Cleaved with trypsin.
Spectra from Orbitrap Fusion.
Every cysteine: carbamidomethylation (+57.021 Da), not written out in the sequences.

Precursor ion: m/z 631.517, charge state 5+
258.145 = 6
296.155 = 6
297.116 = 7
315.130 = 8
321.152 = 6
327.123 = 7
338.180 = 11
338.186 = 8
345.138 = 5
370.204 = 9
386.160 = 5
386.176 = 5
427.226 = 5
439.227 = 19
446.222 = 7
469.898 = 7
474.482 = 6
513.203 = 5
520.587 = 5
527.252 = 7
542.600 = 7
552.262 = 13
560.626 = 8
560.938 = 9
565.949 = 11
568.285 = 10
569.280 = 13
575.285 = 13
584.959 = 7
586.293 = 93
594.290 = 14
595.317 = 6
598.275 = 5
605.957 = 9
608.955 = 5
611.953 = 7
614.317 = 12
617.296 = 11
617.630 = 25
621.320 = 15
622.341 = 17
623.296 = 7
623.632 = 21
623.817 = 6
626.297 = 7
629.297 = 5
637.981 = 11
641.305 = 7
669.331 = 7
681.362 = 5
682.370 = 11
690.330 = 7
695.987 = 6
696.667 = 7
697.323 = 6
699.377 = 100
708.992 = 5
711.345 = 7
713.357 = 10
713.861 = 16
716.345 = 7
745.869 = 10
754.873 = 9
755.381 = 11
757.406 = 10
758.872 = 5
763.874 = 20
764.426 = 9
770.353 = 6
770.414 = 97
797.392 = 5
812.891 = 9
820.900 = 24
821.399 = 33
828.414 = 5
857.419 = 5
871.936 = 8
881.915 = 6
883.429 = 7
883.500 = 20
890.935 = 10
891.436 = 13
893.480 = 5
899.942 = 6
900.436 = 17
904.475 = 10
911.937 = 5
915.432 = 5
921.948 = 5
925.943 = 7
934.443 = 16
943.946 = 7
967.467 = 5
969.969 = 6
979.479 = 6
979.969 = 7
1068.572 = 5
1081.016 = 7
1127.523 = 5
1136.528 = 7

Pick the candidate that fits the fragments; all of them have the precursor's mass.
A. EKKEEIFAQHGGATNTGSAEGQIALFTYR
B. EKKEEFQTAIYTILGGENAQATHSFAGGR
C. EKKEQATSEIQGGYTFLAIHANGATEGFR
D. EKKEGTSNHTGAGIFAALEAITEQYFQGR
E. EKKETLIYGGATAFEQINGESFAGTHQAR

A
b and y ions with a match: 17 for A, 2 for B, 1 for C, 1 for D and 3 for E.

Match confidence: near certain
Labelled peaks:
258.15 → b2
297.12 → internal EGQ-18
315.13 → internal EGQ
321.15 → y2-17
338.18 → y2
345.14 → internal GSAE
370.20 → b6-18(2+)
439.23 → y3
568.29 → y4-18
569.28 → y4-17
586.29 → y4
629.30 → b18(3+)
669.33 → b12-17(2+)
681.36 → y5-18
695.99 → b20(3+)
699.38 → y5
713.36 → b13(2+)
713.86 → b13(2+) iso1
754.87 → b14-18(2+)
755.38 → b14-17(2+)
757.41 → b6
763.87 → b14(2+)
770.41 → y6
820.90 → b15(2+)
821.40 → b15(2+) iso1
883.50 → y7
890.94 → b17-18(2+)
891.44 → b17-17(2+)
899.94 → b17(2+)
900.44 → y17(2+)
904.48 → b7
934.44 → b18-18(2+)
969.97 → b19-18(2+)
1068.57 → y9
1081.02 → y21-18(2+)
1127.52 → b22-17(2+)